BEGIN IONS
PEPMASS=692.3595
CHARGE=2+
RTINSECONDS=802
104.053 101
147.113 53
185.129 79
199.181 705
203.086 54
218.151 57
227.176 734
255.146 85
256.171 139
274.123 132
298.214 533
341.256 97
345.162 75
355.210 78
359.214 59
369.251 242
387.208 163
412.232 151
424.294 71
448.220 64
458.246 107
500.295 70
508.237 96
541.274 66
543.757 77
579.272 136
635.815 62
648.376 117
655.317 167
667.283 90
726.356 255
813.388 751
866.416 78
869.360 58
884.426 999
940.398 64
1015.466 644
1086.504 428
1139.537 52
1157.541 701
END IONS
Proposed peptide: ILAAMASANEGHAK
Probability: 99%
PTMs: none; Molecular formula: C58H98N18O19S; Error: +4.9 ppm; Backbone bonds with an ion: 13 of 13; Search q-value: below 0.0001; From protein: Threonine aldolase, low-specificity (ltaE, Q72AW2); Residues: 17-30; Measured neutral mass: 1382.704 Da
Explained peaks: 104.05 (immonium M), 147.11 (y1), 185.13 (internal LA), 199.18 (a2), 203.09 (internal AM), 218.15 (y2), 227.18 (b2), 274.12 (internal AAM), 298.21 (b3), 341.26 (a4), 345.16 (internal AAMA), 355.21 (y3), 369.25 (b4), 387.21 (internal LAAM), 412.23 (y4), 500.30 (b5), 508.24 (y10²⁺), 541.27 (y5), 543.76 (y11²⁺), 579.27 (y12²⁺), 635.82 (y13²⁺), 655.32 (y6), 726.36 (y7), 813.39 (y8), 866.42 (y9-H2O), 884.43 (y9), 1015.47 (y10), 1086.50 (y11), 1139.54 (y12-H2O), 1157.54 (y12)

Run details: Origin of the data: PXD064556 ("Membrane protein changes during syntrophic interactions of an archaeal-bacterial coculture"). Species in the dataset: Nitratidesulfovibrio vulgaris str. Hildenborough and Methanococcus maripaludis S2. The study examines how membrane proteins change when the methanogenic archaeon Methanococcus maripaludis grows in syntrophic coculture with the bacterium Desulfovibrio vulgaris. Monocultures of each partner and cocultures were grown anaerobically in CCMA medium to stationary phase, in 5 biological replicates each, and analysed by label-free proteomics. The sample: material: whole cells; medium: CCMA medium, anaerobic, 37 °C; time: stationary phase. Digest: trypsin. Instrument: Orbitrap Exploris 480, HCD.